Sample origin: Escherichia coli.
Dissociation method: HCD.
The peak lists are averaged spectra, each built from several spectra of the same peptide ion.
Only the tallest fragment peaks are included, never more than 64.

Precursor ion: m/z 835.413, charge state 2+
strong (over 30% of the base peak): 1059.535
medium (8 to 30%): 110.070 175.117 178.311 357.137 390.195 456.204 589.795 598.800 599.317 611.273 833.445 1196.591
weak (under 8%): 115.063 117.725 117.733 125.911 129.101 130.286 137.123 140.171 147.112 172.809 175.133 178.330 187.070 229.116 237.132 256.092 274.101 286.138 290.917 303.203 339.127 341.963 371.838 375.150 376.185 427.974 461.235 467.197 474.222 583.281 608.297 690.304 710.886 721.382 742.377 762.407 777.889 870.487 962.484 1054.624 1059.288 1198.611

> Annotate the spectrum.
175.117 → y1
762.407 → y6
833.445 → y7
962.484 → y8
1059.535 → y9
1196.591 → y10
598.800 → y10++
742.377 → y13++
777.889 → y14++
187.070 → b2
274.101 → b3
375.150 → b4
611.273 → b6
589.795 → y10-H2O++
256.092 → b3-H2O
357.137 → b4-H2O
456.204 → b5-H2O
583.281 → a6
229.116 → int(VE)
237.132 → int(VH)
110.070 → imm(H)

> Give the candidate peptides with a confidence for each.
DASTVHPEAYPVVER
Match probability: 99%

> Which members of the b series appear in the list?
b2, b3, b4 and b6.